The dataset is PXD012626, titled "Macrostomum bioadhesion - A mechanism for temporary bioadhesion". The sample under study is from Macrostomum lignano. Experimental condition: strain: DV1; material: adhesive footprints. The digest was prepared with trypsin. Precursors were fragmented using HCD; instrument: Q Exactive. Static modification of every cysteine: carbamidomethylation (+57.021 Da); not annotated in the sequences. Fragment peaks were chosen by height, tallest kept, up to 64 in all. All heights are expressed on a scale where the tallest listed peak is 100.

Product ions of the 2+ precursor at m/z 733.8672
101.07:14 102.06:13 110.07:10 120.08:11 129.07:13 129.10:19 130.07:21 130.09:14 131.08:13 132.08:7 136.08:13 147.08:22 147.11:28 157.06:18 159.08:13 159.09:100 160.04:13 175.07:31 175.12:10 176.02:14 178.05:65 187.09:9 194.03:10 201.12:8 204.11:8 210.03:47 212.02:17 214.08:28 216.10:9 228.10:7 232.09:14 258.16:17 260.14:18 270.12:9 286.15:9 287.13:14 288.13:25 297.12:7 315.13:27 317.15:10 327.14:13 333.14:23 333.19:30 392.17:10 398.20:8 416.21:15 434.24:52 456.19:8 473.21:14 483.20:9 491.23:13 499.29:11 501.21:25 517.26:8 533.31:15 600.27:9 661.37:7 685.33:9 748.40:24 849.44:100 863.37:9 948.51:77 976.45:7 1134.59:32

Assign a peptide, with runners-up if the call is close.
* SSGTWVTSQVTWK, 0.99

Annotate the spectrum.
y1 = 147.11 | y2 = 333.19 | y3 = 434.24 | y4 = 533.31 | y5 = 661.37 | y6 = 748.40 | y7 = 849.44 | y8 = 948.51 | y9 = 1134.59 | b2 = 175.07 | b3 = 232.09 | b4 = 333.14 | y1-H2O = 129.10 | y1-NH3 = 130.09 | b2-H2O = 157.06 | b3-H2O = 214.08 | b4-H2O = 315.13 | b5-H2O = 501.21 | b6-H2O = 600.27 | a2 = 147.08 | internal GT-CO = 131.08 | internal GT = 159.08 | internal VT = 201.12 | internal SQ = 216.10 | internal WV-CO = 258.16 | internal TW-CO = 260.14 | internal TW-H2O = 270.12 | internal WV = 286.15 | internal TW = 288.13 | internal TSQ = 317.15 | internal VTSQ = 416.21 | imm(Q) = 101.07 | imm(W) = 159.09

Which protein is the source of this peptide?
GON domain-containing protein (A0A1I8G1P9), residues 2380 to 2392.